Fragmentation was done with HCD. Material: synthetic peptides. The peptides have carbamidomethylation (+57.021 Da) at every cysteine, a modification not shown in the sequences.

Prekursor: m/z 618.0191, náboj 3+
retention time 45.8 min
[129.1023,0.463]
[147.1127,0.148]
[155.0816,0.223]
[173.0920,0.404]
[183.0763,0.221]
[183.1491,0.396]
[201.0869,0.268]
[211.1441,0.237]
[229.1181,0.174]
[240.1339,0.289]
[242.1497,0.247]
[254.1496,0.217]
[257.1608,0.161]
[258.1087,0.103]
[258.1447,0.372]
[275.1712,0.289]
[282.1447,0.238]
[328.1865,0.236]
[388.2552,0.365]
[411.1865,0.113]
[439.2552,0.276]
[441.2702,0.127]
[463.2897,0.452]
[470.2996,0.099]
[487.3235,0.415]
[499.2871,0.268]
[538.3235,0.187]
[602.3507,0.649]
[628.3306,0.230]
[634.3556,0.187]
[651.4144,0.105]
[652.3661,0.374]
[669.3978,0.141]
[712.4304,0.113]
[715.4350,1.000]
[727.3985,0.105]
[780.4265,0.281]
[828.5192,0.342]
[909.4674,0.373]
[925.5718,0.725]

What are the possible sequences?
EAVEKLQEPLLDVLQK
Confidence in the match: 99%

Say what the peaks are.
y6 715.4350; y8 925.5718; y5 602.3507; y1-H2O 129.1023; y8++ 463.2897; y4 487.3235; a2 173.0920; int PL-CO 183.1491; b6-H2O 652.3661; b8-H2O 909.4674; y2-NH3 258.1447; y3 388.2552; y7 828.5192; y2 275.1712; b7-H2O 780.4265; int PLLD 439.2552; b2 201.0869; int EKLQ 499.2871; int LQ 242.1497; b3-H2O 282.1447; int PL 211.1441; int LDV 328.1865; b2-H2O 183.0763; int PLLDV 538.3235; int VE 229.1181; y2-H2O 257.1608; y1 147.1127; int LLDV 441.2702; b4-H2O 411.1865; y12++ 712.4304; int QE 258.1087; y4-NH3 470.2996

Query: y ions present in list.
y1, y2, y3, y4, y5, y6, y7, y8 and y12.